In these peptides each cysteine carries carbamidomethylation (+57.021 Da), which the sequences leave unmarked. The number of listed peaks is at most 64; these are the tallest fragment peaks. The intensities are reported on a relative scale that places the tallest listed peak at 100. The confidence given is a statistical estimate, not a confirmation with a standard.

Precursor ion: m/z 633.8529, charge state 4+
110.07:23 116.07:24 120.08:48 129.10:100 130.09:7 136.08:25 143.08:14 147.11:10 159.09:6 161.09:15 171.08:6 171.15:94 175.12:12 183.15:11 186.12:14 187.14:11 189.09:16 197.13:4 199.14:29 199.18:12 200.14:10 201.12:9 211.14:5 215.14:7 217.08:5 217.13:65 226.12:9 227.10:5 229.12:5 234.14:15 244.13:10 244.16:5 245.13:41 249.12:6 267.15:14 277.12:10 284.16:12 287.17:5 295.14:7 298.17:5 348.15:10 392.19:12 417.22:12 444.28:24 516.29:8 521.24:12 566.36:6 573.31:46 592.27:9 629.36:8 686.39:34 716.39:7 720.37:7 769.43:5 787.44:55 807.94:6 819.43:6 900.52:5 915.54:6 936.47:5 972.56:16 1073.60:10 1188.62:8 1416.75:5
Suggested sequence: VVPFFEAKVVDLDTGKTLGVNQR (secure, 99%)
Calculated monoisotopic mass: 2531.3748 Da; Mass error: +3.0 ppm; Bonds covered: 13 of 22; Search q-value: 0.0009; Neutral mass: 2531.382 Da; Order not shown by the fragments: P3-K8, D11-L12, N21-Q22
Marked peaks:
175.12  y1
417.22  y3
516.29  y4
573.31  y5
686.39  y6
787.44  y7
915.54  y8
972.56  y9
1073.60  y10
1188.62  y11
1416.75  y13
807.94  y15 2+
199.14  b2
769.43  y7-H2O
171.15  a2
287.17  internal-TGK
348.15  internal-FEA
392.19  internal-PFF
521.24  internal-PFFE
592.27  internal-PFFEA
720.37  internal-PFFEAK
120.08  imm F
Looks chimeric with: STLIDKYDLSNLHEIASGGAPLSK, charge 4, m/z 633.09; its peaks: y1 147.11, b2 189.09, y2 234.14, y4 444.28, y7 629.36, y8 716.39, y10 900.52, b8 936.47

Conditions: Protein cleavage by trypsin. Fragmentation: HCD; instrument: Q Exactive.